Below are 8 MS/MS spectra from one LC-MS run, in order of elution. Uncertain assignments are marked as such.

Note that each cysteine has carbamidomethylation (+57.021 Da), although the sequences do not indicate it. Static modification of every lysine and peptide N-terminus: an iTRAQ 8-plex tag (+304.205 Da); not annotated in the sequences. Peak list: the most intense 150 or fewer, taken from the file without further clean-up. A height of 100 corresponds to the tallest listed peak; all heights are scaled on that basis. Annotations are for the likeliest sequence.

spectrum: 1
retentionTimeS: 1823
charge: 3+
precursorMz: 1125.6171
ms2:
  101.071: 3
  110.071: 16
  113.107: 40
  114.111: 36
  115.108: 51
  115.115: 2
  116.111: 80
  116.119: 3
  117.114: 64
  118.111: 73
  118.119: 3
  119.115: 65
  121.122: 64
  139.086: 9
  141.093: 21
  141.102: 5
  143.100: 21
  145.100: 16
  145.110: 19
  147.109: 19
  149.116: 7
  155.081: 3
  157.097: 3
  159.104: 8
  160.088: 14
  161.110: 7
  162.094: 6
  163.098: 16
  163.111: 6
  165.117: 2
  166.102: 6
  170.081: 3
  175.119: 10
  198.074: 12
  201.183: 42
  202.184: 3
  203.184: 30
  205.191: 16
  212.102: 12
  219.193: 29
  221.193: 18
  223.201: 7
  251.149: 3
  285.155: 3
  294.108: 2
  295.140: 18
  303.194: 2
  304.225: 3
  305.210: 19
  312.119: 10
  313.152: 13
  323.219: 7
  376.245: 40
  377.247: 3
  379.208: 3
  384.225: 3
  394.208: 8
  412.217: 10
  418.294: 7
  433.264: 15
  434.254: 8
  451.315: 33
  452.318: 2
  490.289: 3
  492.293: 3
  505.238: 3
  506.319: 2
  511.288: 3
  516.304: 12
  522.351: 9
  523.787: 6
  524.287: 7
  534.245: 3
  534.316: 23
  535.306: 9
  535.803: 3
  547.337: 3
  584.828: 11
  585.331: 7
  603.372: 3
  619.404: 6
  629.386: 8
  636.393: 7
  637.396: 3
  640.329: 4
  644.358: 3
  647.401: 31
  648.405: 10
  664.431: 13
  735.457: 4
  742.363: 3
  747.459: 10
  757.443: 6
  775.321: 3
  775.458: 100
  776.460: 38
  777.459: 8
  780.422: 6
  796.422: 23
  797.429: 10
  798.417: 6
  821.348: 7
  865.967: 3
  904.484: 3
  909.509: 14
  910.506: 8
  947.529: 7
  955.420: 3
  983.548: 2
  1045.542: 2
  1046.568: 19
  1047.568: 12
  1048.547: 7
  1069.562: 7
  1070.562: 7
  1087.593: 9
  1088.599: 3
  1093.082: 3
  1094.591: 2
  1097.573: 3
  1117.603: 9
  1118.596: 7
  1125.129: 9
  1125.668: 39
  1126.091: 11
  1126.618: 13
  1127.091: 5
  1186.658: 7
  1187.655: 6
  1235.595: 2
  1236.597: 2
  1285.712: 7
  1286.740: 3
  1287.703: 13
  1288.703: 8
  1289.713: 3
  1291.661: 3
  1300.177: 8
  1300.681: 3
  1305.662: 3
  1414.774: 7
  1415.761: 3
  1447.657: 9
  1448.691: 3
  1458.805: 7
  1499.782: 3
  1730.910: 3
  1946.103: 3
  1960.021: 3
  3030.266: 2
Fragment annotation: 451.315 = y1 +K | 522.351 = y2 +A | 636.393 = y3 +N | 796.422 = y4 +C | 909.509 = y5 +I | 1046.568 = y6 +H | 523.787 = y6++ | 1117.603 = y7 +A | 1287.703 = y9 +GL | 644.358 = y9++ | 1730.910 = y14 | 865.967 = y14++ | 1960.021 = y17 +GTA | 1300.177 = y24++ | 1499.782 = y28++ | 376.245 = b1 +A | 433.264 = b2 +G | 534.316 = b3 +T | 647.401 = b4 +L | 775.458 = b5 +Q | 1087.593 = b9 | 1186.658 = b10 +V | 1414.774 = b12 +VE | 1291.661 = y24-NH3++ | 516.304 = b3-H2O | 629.386 = b4-H2O | 757.443 = b5-H2O | 506.319 = a3 | 619.404 = a4 | 747.459 = a5 | 155.081 = internal PG | 212.102 = internal PGG | 251.149 = internal HI | 313.152 = internal PGGT | 379.208 = internal GLAH | 412.217 = internal PGGTV | 511.288 = internal PGGTVV | 101.071 = imm Q | 110.071 = imm H | 305.210 = intact tag | 113.107 = reporter | 114.111 = reporter | 115.108 = reporter | 115.115 = reporter | 116.111 = reporter | 116.119 = reporter | 117.114 = reporter | 118.111 = reporter | 118.119 = reporter | 119.115 = reporter | 121.122 = reporter | 377.247 = b1 13C | 452.318 = y1 13C | 524.287 = y6++ 13C | 637.396 = y3 13C | 648.405 = b4 13C | 776.460 = b5 13C | 777.459 = b5 13C2 | 797.429 = y4 13C | 910.506 = y5 13C | 1047.568 = y6 13C | 1088.599 = b9 13C | 1118.596 = y7 13C | 1187.655 = b10 13C | 1288.703 = y9 13C | 1289.713 = y9 13C2 | 1300.681 = y24++ 13C
Plausible peptides:
  AGTLQPGGTVVEGTAGN(deam)TGIGLAHICNAK via the M+1 peak | 75%
  AGTLQPGGTVVEGTAGNTGIGLAHICNAK via the M+2 peak | 15%
Either deamidation, or the instrument picked a heavier isotope.
Neutral mass: 3373.829 Da (M+1 peak)

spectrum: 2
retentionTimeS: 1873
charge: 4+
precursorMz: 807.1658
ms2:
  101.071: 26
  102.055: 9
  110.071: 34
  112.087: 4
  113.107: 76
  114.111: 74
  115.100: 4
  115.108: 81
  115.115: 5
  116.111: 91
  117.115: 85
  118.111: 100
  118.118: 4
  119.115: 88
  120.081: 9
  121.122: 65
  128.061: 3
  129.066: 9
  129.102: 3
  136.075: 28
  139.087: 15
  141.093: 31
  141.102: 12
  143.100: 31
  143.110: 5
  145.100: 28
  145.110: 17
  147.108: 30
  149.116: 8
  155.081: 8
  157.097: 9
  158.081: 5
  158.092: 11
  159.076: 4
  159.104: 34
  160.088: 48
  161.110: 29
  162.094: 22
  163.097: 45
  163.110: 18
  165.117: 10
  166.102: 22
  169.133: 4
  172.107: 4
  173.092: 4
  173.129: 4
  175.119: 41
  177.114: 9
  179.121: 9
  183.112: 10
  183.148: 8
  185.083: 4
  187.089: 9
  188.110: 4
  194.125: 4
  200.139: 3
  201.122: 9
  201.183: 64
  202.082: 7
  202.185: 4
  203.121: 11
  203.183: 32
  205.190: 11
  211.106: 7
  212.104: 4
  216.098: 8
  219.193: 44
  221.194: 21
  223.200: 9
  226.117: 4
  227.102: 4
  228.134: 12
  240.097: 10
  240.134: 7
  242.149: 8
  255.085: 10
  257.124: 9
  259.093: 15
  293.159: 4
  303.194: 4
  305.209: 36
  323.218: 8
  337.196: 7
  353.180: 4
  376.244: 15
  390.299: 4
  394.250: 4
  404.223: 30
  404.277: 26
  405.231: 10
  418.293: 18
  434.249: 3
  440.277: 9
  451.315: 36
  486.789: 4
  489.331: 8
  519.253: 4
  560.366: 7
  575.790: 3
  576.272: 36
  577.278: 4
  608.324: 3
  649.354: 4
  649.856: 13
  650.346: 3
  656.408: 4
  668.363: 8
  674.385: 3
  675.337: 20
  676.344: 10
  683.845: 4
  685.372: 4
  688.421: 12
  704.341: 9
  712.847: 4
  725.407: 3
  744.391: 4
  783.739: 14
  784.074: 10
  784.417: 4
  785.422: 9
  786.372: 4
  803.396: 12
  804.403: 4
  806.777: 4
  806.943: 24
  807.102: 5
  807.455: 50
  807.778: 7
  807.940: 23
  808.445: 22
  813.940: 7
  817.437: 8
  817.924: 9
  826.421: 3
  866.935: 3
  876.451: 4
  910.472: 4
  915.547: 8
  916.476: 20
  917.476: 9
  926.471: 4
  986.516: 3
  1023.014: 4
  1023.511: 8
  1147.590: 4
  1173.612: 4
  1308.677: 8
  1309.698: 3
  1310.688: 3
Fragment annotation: 175.119 = y1 +R | 404.223 = y4 +GTA | 519.253 = y5 +D | 576.272 = y6 +G | 675.337 = y7 +V | 803.396 = y8 +Q | 916.476 = y9 +L | 1173.612 = y12 +GTV | 158.092 = y1-NH3 | 786.372 = y8-NH3 | 656.408 = b3-H2O | 101.071 = imm Q | 102.055 = imm E | 112.087 = imm R-NH3 | 136.075 = imm Y | 305.209 = intact tag | 113.107 = reporter | 114.111 = reporter | 115.108 = reporter | 115.115 = reporter | 116.111 = reporter | 117.115 = reporter | 118.111 = reporter | 118.118 = reporter | 119.115 = reporter | 121.122 = reporter | 577.278 = y6 13C | 676.344 = y7 13C | 804.403 = y8 13C | 917.476 = y9 13C
Plausible peptides:
  QQIESYNQEVQVSNVGTVLQVGDGTAR via the M+2 peak | 55%
  QQIESYNQEVQVSN(deam)VGTVLQVGDGTAR via the M+1 peak | 20%
  QQIESYNQEVQ(deam)VSNVGTVLQVGDGTAR via the M+1 peak | 5%
  something else | 20%
Either deamidation, or the instrument picked a heavier isotope.
Neutral mass: 3224.634 Da (M+2 peak)

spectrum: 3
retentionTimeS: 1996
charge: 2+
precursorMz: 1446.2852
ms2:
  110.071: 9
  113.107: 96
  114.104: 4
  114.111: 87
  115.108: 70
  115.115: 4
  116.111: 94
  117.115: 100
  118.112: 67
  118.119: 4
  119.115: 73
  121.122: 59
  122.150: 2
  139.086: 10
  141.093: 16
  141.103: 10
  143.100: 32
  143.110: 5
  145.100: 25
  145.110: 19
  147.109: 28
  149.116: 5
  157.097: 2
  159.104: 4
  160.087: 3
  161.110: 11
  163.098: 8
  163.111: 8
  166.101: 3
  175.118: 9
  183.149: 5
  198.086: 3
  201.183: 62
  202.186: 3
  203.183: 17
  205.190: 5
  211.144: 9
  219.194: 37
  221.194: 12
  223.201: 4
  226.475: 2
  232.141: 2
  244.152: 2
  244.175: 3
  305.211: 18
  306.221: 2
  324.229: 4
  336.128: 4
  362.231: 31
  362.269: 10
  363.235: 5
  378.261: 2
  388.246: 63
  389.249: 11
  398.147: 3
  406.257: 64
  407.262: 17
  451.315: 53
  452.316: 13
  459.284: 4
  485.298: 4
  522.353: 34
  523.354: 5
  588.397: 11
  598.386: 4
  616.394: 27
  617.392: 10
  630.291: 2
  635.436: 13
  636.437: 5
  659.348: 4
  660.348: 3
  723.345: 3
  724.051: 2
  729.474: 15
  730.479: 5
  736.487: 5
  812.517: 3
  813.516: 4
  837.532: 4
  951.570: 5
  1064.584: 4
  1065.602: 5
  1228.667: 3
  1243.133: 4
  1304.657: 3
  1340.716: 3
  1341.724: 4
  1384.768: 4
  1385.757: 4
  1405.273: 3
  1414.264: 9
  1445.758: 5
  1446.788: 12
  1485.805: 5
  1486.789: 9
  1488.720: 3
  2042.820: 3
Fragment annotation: 451.315 = y1 +K | 522.353 = y2 +A | 635.436 = y3 +L | 736.487 = y4 +T | 837.532 = y5 +T | 951.570 = y6 +N | 1384.768 = y11 | 1485.805 = y12 +T | 406.257 = b1 +T | 616.394 = b3 +PI | 729.474 = b4 +I | 485.298 = b2-H2O | 598.386 = b3-H2O | 812.517 = b5-CH4SO | 378.261 = a1 | 588.397 = a3 | 324.229 = internal PII | 723.345 = internal PIIM(ox)HD | 110.071 = imm H | 305.211 = intact tag | 113.107 = reporter | 114.104 = reporter | 114.111 = reporter | 115.108 = reporter | 115.115 = reporter | 116.111 = reporter | 117.115 = reporter | 118.112 = reporter | 118.119 = reporter | 119.115 = reporter | 121.122 = reporter | 407.262 = b1 13C | 452.316 = y1 13C | 523.354 = y2 13C | 617.392 = b3 13C | 636.437 = y3 13C | 730.479 = b4 13C | 813.516 = b5-CH4SO 13C
Plausible peptides:
  TPIIM(ox)HDYLTGGFTANTTLAK via the M+2 peak | 98%
Mods: oxidation on M5 | Molecular formula: C116[13C]14H209N31[15N]2O38S | Neutral mass: 2890.556 Da (M+2 peak) | Order not fixed by the main ion series: P2-I3, M5-L9, G11-A15

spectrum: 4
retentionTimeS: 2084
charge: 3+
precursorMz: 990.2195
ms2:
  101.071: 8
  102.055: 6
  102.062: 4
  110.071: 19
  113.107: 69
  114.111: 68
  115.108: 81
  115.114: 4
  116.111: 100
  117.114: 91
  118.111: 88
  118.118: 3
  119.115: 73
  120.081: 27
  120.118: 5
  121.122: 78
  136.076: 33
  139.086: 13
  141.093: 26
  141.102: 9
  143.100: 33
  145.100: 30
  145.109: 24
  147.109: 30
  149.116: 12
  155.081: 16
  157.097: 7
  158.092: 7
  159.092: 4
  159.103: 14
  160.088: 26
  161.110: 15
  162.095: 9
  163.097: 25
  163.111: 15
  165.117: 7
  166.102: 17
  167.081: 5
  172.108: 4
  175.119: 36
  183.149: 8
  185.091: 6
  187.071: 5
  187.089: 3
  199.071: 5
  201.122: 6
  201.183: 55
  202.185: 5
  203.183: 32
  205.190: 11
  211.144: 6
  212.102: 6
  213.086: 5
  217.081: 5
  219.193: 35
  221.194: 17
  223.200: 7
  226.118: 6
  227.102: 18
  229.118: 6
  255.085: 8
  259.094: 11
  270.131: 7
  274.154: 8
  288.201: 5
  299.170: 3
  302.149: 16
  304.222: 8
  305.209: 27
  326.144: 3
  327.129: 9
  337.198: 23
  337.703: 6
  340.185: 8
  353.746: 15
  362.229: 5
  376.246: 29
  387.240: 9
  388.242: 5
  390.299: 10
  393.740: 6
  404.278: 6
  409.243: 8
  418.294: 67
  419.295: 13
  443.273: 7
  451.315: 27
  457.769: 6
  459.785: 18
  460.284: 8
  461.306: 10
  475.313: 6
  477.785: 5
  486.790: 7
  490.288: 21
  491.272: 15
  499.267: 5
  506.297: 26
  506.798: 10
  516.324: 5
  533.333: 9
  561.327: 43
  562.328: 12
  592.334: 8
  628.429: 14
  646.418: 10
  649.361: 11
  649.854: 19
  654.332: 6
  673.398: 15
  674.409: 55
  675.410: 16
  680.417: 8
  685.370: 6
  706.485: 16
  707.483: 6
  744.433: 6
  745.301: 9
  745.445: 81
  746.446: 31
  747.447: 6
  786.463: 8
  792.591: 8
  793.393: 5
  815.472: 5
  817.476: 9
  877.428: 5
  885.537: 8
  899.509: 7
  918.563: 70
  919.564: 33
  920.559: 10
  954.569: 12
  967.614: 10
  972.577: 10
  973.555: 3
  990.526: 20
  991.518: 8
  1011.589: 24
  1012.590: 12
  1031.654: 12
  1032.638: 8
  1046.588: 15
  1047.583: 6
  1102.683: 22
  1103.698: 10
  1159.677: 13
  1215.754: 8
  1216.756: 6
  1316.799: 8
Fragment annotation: 175.119 = y1 +R | 706.485 = y3 +KV | 353.746 = y3++ | 918.563 = y5 +PD | 459.785 = y5++ | 1031.654 = y6 +I | 516.324 = y6++ | 1102.683 = y7 +A | 1215.754 = y8 +L | 1316.799 = y9 +T | 376.246 = b1 +A | 490.288 = b2 +N | 561.327 = b3 +A | 674.409 = b4 +I | 745.445 = b5 +A | 899.509 = b7 +PG | 1046.588 = b8 +F | 1159.677 = b9 +I | 158.092 = y1-NH3 | 533.333 = a3 | 646.418 = a4 | 226.118 = internal APG | 299.170 = internal NAI | 302.149 = internal PGF | 102.055 = imm E | 305.209 = intact tag | 113.107 = reporter | 114.111 = reporter | 115.108 = reporter | 115.114 = reporter | 116.111 = reporter | 117.114 = reporter | 118.111 = reporter | 118.118 = reporter | 119.115 = reporter | 120.118 = reporter | 121.122 = reporter | 460.284 = y5++ 13C | 562.328 = b3 13C | 675.410 = b4 13C | 707.483 = y3 13C | 746.446 = b5 13C | 747.447 = b5 13C2 | 919.564 = y5 13C | 920.559 = y5 13C2 | 1047.583 = b8 13C | 1216.756 = y8 13C
Plausible peptides:
  ANAIAPGFINTEM(ox)TLAIPDKVR via the M+2 peak | 70%
  ANAIAPGFIN(deam)TEM(ox)TLAIPDKVR via the M+1 peak | 30%
Either deamidation, or the instrument picked a heavier isotope.
Neutral mass: 2967.637 Da (M+2 peak)

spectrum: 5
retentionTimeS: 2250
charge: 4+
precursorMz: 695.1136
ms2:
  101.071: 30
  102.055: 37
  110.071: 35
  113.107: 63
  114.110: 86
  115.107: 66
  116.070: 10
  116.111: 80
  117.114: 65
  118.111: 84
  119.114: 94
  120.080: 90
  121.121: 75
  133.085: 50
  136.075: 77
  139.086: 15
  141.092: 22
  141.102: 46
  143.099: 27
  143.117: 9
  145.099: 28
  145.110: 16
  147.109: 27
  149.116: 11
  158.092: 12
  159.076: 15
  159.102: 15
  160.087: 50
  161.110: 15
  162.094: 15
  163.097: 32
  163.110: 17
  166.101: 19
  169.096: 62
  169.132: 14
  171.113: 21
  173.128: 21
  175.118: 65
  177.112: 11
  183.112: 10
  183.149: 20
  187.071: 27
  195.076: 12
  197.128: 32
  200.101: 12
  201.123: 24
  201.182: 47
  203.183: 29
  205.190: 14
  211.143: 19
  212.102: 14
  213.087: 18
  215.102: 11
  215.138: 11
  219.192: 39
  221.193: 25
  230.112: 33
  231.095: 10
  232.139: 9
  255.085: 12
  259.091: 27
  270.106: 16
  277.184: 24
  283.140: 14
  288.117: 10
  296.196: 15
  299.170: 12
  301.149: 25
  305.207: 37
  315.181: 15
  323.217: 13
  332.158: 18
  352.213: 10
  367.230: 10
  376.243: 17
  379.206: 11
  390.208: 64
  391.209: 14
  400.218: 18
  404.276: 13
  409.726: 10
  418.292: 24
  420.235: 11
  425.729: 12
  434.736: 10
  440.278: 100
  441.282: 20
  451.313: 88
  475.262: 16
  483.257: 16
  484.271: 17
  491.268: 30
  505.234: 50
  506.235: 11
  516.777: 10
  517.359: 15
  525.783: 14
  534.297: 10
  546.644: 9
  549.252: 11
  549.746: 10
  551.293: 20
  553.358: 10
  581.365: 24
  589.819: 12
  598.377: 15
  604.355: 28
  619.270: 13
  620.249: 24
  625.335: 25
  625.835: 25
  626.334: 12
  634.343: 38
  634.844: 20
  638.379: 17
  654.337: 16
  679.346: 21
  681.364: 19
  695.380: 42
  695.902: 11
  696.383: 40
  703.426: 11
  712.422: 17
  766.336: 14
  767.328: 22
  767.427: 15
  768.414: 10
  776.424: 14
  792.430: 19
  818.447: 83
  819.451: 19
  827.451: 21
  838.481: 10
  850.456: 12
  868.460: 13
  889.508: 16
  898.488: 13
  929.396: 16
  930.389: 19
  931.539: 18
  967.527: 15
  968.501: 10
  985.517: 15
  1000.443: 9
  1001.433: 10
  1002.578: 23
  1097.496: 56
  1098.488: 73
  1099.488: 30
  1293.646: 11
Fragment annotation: 175.118 = y1 +R | 390.208 = y3 +SQ | 505.234 = y4 +D | 767.328 = y6 +FN(deam) | 930.389 = y7 +Y | 1001.433 = y8 +A | 1098.488 = y9 +P | 549.746 = y9++ | 638.379 = b3 +YLG | 767.427 = b4 +E | 868.460 = b5 +T | 967.527 = b6 +V | 158.092 = y1-NH3 | 850.456 = b5-H2O | 440.278 = a1 | 553.358 = a2 | 270.106 = internal GET-H2O | 283.140 = internal TQA-H2O | 288.117 = internal GET | 299.170 = internal QAV | 301.149 = internal TQA | 332.158 = internal PAY | 400.218 = internal VTQA | 101.071 = imm Q | 102.055 = imm E | 136.075 = imm Y | 113.107 = reporter | 114.110 = reporter | 115.107 = reporter | 116.111 = reporter | 117.114 = reporter | 118.111 = reporter | 119.114 = reporter | 121.121 = reporter | 391.209 = y3 13C | 441.282 = a1 13C | 506.235 = y4 13C | 1099.488 = y9 13C
Plausible peptides:
  YLGETVTQAVITVPAYFN(deam)DSQR | 70%
  YLGETVTQAVITVPAYFNDSQR via the M+1 peak | 20%
Either deamidation, or the instrument picked a heavier isotope.
Neutral mass: 2776.425 Da

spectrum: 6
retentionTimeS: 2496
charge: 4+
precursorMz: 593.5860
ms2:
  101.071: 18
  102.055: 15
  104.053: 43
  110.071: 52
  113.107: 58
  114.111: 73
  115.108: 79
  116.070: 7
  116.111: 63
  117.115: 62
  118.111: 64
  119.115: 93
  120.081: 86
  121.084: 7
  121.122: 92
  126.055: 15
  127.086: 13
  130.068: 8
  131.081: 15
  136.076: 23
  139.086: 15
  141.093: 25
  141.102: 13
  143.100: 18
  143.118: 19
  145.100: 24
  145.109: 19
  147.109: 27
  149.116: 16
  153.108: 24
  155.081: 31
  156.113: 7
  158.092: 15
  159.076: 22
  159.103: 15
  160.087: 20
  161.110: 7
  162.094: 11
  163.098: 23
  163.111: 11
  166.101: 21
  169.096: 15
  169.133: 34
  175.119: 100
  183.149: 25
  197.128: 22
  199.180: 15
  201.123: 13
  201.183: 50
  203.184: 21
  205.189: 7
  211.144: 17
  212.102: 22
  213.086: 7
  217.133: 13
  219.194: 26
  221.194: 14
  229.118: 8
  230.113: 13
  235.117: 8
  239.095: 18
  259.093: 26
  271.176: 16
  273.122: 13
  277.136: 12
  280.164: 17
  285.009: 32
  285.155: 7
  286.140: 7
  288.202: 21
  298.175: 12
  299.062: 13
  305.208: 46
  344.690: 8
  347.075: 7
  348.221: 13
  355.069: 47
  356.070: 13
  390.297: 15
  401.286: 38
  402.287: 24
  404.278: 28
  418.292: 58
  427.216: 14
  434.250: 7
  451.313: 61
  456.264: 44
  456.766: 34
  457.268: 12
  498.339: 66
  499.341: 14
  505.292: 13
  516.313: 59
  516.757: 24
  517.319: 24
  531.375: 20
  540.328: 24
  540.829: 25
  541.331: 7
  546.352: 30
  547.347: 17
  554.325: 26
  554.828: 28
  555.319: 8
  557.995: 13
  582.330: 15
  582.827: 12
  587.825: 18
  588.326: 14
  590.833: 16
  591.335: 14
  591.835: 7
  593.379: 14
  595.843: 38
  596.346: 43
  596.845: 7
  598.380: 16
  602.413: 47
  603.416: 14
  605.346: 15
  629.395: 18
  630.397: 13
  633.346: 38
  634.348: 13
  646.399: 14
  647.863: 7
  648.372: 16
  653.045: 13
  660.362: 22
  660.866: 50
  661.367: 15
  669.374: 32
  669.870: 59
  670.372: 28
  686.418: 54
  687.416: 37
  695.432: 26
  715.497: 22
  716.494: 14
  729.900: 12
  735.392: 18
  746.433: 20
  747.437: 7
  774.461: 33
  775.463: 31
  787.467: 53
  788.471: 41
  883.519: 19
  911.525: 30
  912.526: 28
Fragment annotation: 175.119 = y1 +R | 288.202 = y2 +I | 401.286 = y3 +L | 516.313 = y4 +D | 629.395 = y5 +I | 686.418 = y6 +G | 787.467 = y7 +T | 418.292 = b1 +I | 546.352 = b2 +Q | 774.461 = b4 +VE | 911.525 = b5 +H | 456.264 = b5++ | 554.325 = b7++ +PV | 669.374 = b9++ +TE | 158.092 = y1-NH3 | 271.176 = y2-NH3 | 883.519 = y8-NH3 | 595.843 = b8-H2O++ | 660.362 = b9-H2O++ | 660.866 = b9-NH3++ | 390.297 = a1 | 280.164 = internal PVT-H2O | 286.140 = internal GID | 298.175 = internal PVT | 427.216 = internal PVTE | 101.071 = imm Q | 102.055 = imm E | 104.053 = imm M | 110.071 = imm H | 113.107 = reporter | 114.111 = reporter | 115.108 = reporter | 116.111 = reporter | 117.115 = reporter | 118.111 = reporter | 119.115 = reporter | 121.122 = reporter | 456.766 = b5++ 13C | 457.268 = b5++ 13C2 | 517.319 = y4 13C | 554.828 = b7++ 13C | 596.346 = b8-H2O++ 13C | 596.845 = b8-H2O++ 13C2 | 630.397 = y5 13C | 661.367 = b9-NH3++ 13C | 669.870 = b9++ 13C | 670.372 = b9++ 13C2 | 687.416 = y6 13C | 775.463 = b4 13C | 788.471 = y7 13C | 912.526 = b5 13C
Plausible peptides:
  IQVEHPVTEMITGIDLIR via the M+3 peak | 99%
Mods: only the fixed ones | Molecular formula: C98[13C]7H178N27[15N]O31S | Neutral mass: 2370.315 Da (M+3 peak) | Order not fixed by the main ion series: V3-E4, P6-V7, T8-E9, M10-I11

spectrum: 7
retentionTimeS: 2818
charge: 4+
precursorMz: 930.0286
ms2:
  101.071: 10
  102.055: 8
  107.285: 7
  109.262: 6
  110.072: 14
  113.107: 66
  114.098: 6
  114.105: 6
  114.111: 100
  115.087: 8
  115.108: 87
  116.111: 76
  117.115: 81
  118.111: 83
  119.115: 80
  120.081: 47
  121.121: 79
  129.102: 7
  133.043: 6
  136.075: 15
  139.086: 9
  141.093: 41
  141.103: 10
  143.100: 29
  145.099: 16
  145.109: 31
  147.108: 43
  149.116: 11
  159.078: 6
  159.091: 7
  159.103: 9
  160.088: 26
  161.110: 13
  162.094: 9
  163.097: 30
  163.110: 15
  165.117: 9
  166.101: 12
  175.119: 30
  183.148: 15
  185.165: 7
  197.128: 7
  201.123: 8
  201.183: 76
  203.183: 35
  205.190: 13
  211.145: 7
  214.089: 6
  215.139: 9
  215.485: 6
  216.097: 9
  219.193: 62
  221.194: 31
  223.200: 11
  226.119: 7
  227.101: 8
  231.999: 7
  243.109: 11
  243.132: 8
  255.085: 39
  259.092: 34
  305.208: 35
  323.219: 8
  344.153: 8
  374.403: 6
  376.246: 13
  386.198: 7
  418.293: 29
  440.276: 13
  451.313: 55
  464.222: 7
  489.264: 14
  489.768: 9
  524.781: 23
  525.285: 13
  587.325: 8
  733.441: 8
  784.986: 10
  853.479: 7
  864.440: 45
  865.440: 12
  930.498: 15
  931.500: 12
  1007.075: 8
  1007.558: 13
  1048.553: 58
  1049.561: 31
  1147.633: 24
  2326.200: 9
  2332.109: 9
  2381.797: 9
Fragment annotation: 451.313 = y1 +K | 784.986 = y9++ | 1007.075 = y13++ | 376.246 = b1 +A | 864.440 = b5 | 1048.553 = b7 +IA | 101.071 = imm Q | 102.055 = imm E | 305.208 = intact tag | 113.107 = reporter | 114.105 = reporter | 114.111 = reporter | 115.108 = reporter | 116.111 = reporter | 117.115 = reporter | 118.111 = reporter | 119.115 = reporter | 121.121 = reporter | 865.440 = b5 13C | 1049.561 = b7 13C
Plausible peptides:
  AMLEDIAVLTGGQVISEDAGLKLETTK via the M+2 peak | 85%
  something else | 15%
Mods: only the fixed ones | Molecular formula: C142[13C]21H280N39[15N]3O52S | Neutral mass: 3716.085 Da (M+2 peak) | Order not fixed by the main ion series: M2-D5, I6-A7, V8-V14, I15-D18, A19-T26

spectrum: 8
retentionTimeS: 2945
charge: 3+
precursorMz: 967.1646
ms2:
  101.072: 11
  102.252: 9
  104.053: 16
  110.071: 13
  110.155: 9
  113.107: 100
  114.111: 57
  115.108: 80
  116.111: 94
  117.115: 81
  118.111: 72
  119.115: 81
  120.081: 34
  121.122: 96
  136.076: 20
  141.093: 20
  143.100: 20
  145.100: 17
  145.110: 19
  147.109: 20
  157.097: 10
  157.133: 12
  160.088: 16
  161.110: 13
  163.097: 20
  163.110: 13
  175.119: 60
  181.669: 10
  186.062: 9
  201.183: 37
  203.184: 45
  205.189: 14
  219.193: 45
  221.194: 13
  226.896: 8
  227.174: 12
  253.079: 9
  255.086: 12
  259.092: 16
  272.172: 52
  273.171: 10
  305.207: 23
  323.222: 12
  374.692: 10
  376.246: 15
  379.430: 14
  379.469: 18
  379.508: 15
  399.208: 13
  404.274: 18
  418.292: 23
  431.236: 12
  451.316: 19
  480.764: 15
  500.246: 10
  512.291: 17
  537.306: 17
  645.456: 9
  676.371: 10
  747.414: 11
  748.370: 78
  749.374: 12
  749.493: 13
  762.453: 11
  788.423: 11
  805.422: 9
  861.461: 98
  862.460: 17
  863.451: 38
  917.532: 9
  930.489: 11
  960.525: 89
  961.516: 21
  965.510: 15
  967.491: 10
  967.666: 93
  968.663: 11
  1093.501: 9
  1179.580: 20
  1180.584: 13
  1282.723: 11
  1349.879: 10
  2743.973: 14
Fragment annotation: 175.119 = y1 +R | 399.208 = y3 +SH | 512.291 = y4 +L | 863.451 = y7 +GFF | 1179.580 = y10 +SQT | 376.246 = b1 +A | 748.370 = b5 | 861.461 = b6 +L | 960.525 = b7 +V | 788.423 = y6-H2O | 101.072 = imm Q | 104.053 = imm M | 110.071 = imm H | 113.107 = reporter | 114.111 = reporter | 115.108 = reporter | 116.111 = reporter | 117.115 = reporter | 118.111 = reporter | 119.115 = reporter | 121.122 = reporter | 749.374 = b5 13C | 862.460 = b6 13C | 1180.584 = y10 13C
Plausible peptides:
  AGEADLVLAGGIESMSQTGFFLSHR via the M+2 peak | 90%
Mods: only the fixed ones | Molecular formula: C120[13C]7H201N34[15N]O40S | Neutral mass: 2898.472 Da (M+2 peak) | Order not fixed by the main ion series: G2-D5, L8-M15, S16-T18, G19-F21, S23-H24

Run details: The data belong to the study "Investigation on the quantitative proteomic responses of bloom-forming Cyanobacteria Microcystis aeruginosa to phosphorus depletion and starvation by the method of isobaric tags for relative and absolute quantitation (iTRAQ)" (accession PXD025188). This one is from Microcystis aeruginosa. Sample details: strain: FACHB-905; material: cells; medium: BG-11 with varied phosphorus; time: 7 days; mixed conditions: phosphorus 5.4 mg/L (2 replicates), 0.054 mg/L (3 replicates), 0 mg/L (3 replicates); fraction: SCX fraction 9. Peptides were produced with trypsin as the protease. Fragmentation was carried out by HCD, with Q Exactive HF as the instrument.